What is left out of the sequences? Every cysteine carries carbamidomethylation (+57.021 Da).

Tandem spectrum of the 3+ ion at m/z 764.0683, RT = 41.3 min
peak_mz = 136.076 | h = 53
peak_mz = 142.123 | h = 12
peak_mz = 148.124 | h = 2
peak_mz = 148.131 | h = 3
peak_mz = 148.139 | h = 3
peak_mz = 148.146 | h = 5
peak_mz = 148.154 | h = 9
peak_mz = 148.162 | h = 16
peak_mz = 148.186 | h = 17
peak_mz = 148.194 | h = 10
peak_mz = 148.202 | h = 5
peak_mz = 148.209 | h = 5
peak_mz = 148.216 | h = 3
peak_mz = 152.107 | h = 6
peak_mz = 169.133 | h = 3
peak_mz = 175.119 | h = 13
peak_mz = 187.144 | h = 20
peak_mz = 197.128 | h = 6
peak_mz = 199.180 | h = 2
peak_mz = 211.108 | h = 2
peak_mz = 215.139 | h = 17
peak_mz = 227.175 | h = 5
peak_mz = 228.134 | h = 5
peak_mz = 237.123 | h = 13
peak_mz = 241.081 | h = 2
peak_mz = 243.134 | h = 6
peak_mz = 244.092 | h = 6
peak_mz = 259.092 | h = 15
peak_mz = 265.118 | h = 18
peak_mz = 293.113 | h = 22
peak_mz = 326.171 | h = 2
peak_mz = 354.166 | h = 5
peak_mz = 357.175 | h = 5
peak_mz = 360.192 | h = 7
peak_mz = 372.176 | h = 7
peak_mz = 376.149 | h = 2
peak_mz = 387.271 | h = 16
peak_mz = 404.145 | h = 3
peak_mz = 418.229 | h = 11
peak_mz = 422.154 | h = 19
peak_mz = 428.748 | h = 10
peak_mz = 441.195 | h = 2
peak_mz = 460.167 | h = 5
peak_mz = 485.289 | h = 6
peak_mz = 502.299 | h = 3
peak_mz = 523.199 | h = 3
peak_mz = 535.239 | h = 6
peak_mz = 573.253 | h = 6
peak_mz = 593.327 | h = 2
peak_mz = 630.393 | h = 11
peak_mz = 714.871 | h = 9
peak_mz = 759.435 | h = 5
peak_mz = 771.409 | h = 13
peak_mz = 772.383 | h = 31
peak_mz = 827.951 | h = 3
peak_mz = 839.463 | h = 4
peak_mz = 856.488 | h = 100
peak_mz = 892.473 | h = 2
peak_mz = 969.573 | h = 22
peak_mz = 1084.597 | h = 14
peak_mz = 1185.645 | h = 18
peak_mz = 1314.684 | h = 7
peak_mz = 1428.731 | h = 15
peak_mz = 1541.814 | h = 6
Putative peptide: LTYEEILNETDIPEKDLVR
Conf.: firm
Mods: none | Formula: C101H164N24O36 | Error: +4.0 ppm | Intensity explained: 78% | Backbone bonds with an ion: 15 of 18 | Precursor neutral mass: 2289.183 Da
Fragment matches:
856.49,y7
136.08,Y immonium
293.11,YE internal
969.57,y8
187.14,a2
422.15,YEE internal
265.12,TY internal
1185.65,y10
215.14,b2
387.27,y3
1428.73,y12
259.09,EE internal
1084.60,y9
771.41,y13(2+)
237.12,TY-CO internal
175.12,y1
630.39,y5
428.75,y7(2+)
714.87,y12(2+)
1314.68,y11
372.18,EEI internal
360.19,b3-H2O
1541.81,y13
197.13,b2-H2O
244.09,NE internal
243.13,EI internal
535.24,YEEI internal
485.29,y8(2+)
228.13,LN internal
357.18,LNE internal
354.17,EEI-H2O internal
460.17,NETD internal
227.18,IL internal
759.44,y6
839.46,y7-NH3
523.20,TYEE internal
827.95,y14(2+)
404.15,YEE-H2O internal
502.30,y4
892.47,y15(2+)
593.33,y10(2+)
326.17,DIP internal
241.08,EE-H2O internal
199.18,IL-CO internal

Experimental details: Digestion: trypsin. For these measurements the instrument was Orbitrap Fusion.